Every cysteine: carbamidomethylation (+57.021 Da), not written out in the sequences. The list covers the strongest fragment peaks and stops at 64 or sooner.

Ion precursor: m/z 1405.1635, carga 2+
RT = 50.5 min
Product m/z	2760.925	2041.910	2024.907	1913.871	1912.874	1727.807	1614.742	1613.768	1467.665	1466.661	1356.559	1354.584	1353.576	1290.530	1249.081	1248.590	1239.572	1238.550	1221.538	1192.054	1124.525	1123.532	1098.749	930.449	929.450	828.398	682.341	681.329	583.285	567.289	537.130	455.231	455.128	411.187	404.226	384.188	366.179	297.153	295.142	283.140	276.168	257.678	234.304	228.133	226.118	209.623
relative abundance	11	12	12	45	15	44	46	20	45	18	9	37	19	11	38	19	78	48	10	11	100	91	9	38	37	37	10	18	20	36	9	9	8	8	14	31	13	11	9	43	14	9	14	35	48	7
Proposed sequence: [Carbamyl]-ALSPQGTAQGELFLDDGHTFNYQTR - 0.99
Bond coverage: 12 of 24 | Protein: Neutral alpha-glucosidase AB (GANAB, Q14697) | Protein's organism: Homo sapiens | Observed mass: 2808.312 Da
Peaks accounted for: b2 at 228.133 | y2 at 276.168 | int(PQG) at 283.140 | b3-H2O at 297.153 | int(PQGT) at 384.188 | y3 at 404.226 | y4 at 567.289 | int(PQGTAQ) at 583.285 | y5 at 681.329 | y6 at 828.398 | y7 at 929.450 | y7 iso1 at 930.449 | y9 at 1123.532 | y10 at 1238.550 | y22-NH3^2 at 1239.572 | y11 at 1353.576 | y12 at 1466.661 | y16 at 1912.874

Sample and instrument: The sample was obtained from Homo sapiens. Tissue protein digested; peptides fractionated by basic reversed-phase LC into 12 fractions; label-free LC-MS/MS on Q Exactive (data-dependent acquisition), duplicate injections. Experimental condition: material: lung tissue; clinical group: lung squamous cell carcinoma tumor; method: label-free LC-MS/MS, Q Exactive, basic reversed-phase fractionation; fraction: bRPLC fraction 06. Fragmentation: HCD.